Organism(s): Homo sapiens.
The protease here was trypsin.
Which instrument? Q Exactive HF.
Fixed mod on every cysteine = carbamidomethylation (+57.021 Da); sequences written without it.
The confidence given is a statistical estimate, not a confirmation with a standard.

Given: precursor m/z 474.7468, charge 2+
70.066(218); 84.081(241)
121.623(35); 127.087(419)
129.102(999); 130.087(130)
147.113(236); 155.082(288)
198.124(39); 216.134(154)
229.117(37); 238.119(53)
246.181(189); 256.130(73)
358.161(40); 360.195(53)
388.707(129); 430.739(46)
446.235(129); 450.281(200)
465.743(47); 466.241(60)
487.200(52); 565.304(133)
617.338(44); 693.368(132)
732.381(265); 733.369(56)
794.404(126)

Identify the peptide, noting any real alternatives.
GPTQDFRK
Match probability: 99%
Not ruled out: none

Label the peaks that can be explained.
imm(P) 70.066, imm(K-NH3) 84.081, a(2) 127.087, y(1)-H2O 129.102, y(1)-NH3 130.087, y(1) 147.113, b(2) 155.082, b(3)-H2O 238.119, b(3) 256.130, y(6)-H2O^2 388.707, y(7)^2 446.235, y(3) 450.281, prec-H2O^2 465.743, prec-NH3^2 466.241, y(4) 565.304, y(5) 693.368, y(6) 794.404

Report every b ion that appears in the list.
b2 and b3.

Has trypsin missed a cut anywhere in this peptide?
1, on the C-terminal side of R7.